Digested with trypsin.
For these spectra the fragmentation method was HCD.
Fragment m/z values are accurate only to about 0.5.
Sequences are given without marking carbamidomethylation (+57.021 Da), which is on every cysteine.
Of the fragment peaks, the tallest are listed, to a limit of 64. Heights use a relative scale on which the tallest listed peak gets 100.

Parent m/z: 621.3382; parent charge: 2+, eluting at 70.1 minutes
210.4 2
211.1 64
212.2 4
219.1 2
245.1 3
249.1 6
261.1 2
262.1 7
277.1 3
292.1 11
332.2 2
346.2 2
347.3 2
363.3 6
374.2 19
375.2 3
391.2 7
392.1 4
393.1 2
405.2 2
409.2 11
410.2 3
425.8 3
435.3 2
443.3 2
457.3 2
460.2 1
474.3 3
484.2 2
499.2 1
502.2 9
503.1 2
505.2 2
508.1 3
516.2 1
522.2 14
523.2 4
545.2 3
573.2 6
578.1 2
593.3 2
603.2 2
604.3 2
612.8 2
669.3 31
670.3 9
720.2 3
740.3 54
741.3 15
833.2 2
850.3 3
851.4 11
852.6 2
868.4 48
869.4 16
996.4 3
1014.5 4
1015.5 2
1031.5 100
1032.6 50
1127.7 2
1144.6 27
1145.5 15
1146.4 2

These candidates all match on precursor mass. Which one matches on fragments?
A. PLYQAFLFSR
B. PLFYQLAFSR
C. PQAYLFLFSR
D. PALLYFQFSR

Candidate A. Number of matched b and y ions: 15 for A, 9 for B, 10 for C and 5 for D.

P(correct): 0.99
Peaks accounted for: {"1031.5": "y8", "211.1": "b2", "740.3": "y6", "1032.6": "y8 M+1", "868.4": "y7", "669.3": "y5", "1144.6": "y9", "374.2": "b3", "869.4": "y7 M+1", "1145.5": "y9 M+1", "741.3": "y6 M+1", "522.2": "y4", "851.4": "y7-NH3", "409.2": "y3", "502.2": "b4", "670.3": "y5 M+1", "262.1": "y2", "391.2": "y3-H2O", "573.2": "b5", "1014.5": "y8-NH3", "523.2": "y4 M+1", "410.2": "y3 M+1", "245.1": "y2-NH3", "375.2": "b3 M+1", "474.3": "a4", "852.6": "y7-NH3 M+1", "503.1": "b4 M+1", "1015.5": "y8-NH3 M+1", "484.2": "b4-H2O"}